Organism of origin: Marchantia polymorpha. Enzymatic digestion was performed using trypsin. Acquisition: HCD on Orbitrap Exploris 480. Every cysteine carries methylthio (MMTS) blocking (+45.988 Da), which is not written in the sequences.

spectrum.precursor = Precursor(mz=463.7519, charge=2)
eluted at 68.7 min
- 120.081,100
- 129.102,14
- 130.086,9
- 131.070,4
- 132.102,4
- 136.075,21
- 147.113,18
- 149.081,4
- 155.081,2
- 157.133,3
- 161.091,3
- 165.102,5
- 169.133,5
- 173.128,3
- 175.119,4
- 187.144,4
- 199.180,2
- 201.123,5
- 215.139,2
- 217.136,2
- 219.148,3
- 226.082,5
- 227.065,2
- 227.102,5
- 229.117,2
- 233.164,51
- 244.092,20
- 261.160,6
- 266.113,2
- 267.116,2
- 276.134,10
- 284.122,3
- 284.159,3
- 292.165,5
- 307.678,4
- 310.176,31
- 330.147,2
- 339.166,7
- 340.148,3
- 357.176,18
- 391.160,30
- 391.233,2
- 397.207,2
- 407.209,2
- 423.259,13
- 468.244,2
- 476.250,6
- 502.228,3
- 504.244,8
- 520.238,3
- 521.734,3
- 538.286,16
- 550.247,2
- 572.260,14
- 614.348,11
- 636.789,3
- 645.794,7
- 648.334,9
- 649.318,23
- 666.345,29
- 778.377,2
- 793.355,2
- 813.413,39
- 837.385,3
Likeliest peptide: LFQDIYK (99%)
Modifications: none | Elemental formula: C45H67N9O12 | Precursor error: -1.8 ppm | Species: Marchantia polymorpha | Residues the ladder does not order: none
Ion assignments:
147.113,y1+
310.176,y2+
423.259,y3+
538.286,y4+
666.345,y5+
813.413,y6+
407.209,y6++
261.160,b2+
504.244,b4+
129.102,y1-H2O+
130.086,y1-NH3+
292.165,y2-H2O+
648.334,y5-H2O+
649.318,y5-NH3+
233.164,a2+
476.250,a4+
201.123,int(DI-CO)
229.117,int(DI)
244.092,int(QD)
276.134,int(FQ)
357.176,int(QDI)
391.160,int(FQD)
520.238,int(QDIY)
120.081,imm(F)
136.075,imm(Y)